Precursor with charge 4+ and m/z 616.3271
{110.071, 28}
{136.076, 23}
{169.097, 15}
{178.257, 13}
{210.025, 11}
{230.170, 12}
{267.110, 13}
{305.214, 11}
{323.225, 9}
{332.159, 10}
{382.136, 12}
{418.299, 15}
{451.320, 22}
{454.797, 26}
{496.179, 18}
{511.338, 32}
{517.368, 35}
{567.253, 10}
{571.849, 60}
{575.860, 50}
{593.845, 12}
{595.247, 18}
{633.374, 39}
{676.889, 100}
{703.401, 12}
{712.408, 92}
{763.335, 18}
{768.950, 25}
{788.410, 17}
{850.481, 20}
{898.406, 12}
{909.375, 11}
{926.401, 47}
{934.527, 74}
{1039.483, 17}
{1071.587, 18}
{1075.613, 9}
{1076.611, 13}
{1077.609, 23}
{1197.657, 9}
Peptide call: VNDEHPAYLASDEITTVRK(+304.21), 99%
Mass error: +0.8 ppm
Explained intensity: 76%
Backbone bonds with an ion: 11 of 18
Order taken from the database: N2-H5, P6-A7, T15-R18
Peak labels: 451.32 y1; 454.80 y5^2+; 511.34 y6^2+; 575.86 y7^2+; 633.37 y8^2+; 676.89 y9^2+; 712.41 y10^2+; 768.95 y11^2+; 850.48 y12^2+; 934.53 y14^2+; 788.41 y18^3+; 595.25 b5; 763.34 b7; 926.40 b8; 1039.48 b9; 703.40 y10-18^2+; 909.38 b8-17; 567.25 a5; 898.41 a8; 169.10 PA internal; 267.11 EH internal; 332.16 PAY internal; 382.14 DEH internal; 496.18 NDEH internal; 110.07 immonium H; 136.08 immonium Y; 305.21 whole tag

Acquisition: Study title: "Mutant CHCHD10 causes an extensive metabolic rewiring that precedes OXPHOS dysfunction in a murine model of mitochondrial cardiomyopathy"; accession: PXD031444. The sample material stems from Mus musculus. Cleavage enzyme: trypsin. Instrument: Orbitrap Fusion Lumos; fragmentation: HCD.